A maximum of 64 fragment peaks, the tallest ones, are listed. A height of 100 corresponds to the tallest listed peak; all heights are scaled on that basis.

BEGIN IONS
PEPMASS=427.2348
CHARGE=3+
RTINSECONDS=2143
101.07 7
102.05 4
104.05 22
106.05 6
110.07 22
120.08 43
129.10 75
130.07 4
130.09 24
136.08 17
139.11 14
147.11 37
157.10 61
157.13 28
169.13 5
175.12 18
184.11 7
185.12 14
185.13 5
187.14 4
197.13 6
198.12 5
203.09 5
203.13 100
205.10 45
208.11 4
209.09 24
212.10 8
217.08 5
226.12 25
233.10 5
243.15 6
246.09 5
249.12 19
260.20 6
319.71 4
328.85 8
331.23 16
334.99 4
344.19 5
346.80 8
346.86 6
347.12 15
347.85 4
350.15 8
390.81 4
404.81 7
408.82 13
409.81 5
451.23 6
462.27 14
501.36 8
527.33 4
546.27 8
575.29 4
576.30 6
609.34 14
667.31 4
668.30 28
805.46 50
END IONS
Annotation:
  147.11 y1 +K
  260.20 y2 +I
  331.23 y3 +A
  462.27 y4 +M
  609.34 y5 +F
  805.46 y7 +PV
  233.10 b2 +TM
  129.10 y1-H2O
  130.09 y1-NH3
  205.10 a2
  344.19 internal PVF
  350.15 internal FMA
  546.27 internal PVFMA
  104.05 imm M
  120.08 imm F
Suggested sequence: TMNKPVFMAIK
Assignment confidence: 99%
PTMs: none; Calculated mass: 1278.6828 Da; Error: -0.2 ppm; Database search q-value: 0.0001; Source protein: RQC trigger complex helicase SLH1 (SLH1, P53327); Protein positions: 1354-1364; Precursor neutral mass: 1278.683 Da; Order not shown by the fragments: T1-M2, N3-K4, P5-V6

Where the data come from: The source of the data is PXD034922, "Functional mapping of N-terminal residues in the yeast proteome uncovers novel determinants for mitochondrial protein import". The sample was prepared from Saccharomyces cerevisiae. Experimental condition: strain: BY4741; material: cells; genotype: ARD1-protein A tagged; treatment: bait Ard1p (NatA); extract: IgG affinity purification of translating ribosomes (sel-TRAP). The enzyme used for digestion was trypsin. Fragment spectra were generated by HCD and measured on Q Exactive.